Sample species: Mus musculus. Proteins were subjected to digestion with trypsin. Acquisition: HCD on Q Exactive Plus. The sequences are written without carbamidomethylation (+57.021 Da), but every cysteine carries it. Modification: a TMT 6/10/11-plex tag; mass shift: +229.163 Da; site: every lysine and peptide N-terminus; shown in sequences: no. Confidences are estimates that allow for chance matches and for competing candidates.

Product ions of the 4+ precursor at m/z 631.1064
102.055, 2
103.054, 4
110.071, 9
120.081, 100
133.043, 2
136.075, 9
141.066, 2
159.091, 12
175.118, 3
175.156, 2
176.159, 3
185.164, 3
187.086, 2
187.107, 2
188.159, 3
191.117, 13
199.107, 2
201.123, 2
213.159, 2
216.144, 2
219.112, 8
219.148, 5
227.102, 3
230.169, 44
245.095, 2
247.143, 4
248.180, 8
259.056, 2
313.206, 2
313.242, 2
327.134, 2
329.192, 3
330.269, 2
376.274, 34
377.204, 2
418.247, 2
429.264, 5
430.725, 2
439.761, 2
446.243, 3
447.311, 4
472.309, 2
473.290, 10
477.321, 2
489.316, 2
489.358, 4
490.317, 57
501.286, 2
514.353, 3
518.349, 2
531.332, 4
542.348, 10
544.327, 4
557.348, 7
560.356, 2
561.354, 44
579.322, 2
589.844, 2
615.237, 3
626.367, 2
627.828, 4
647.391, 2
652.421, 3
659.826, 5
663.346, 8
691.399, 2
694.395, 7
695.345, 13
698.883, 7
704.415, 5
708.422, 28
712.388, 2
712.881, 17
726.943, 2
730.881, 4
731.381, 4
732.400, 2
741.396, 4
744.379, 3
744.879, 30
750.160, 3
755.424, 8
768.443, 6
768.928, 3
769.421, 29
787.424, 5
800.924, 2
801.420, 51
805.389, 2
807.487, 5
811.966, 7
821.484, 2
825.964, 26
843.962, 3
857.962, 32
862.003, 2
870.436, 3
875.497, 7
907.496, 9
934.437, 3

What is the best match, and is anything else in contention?
M[+15.9949]LAEDELRDAVLLVFANK 0.99

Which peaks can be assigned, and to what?
102.06 imm. E; 120.08 imm. F; 185.16 internal-VL-CO; 191.12 internal-FA-CO; 213.16 internal-VL; 219.11 internal-FA; 219.15 internal-VF-CO; 230.17 whole tag; 247.14 internal-VF; 376.27 y1; 377.20 b1; 472.31 y2-H2O; 473.29 y2-NH3; 490.32 y2; 544.33 y3-NH3; 561.35 y3; 626.37 b4-CH4SO; 659.83 b9^2+; 691.40 y4-NH3; 695.35 b10^2+; 708.42 y4; 741.40 b5-CH4SO; 744.88 b11^2+; 801.42 b12^2+; 805.39 b5; 807.49 y5; 857.96 b13^2+; 870.44 b6-CH4SO; 907.50 b14^2+; 934.44 b6

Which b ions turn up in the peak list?
b1, b5, b6, b9, b10, b11, b12, b13 and b14.

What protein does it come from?
ADP-ribosylation factor 1 (Arf1, P84078), residues 110 to 127; the same sequence is also encoded elsewhere (other genes: 1).

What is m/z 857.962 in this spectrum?
The ion b13^2+ gives the peak at m/z 857.962; it corresponds to the first 13 residues (MLAEDELRDAVLL), charge 2+.

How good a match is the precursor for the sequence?
The calculated m/z is 631.1080, so the error is -2.5 ppm.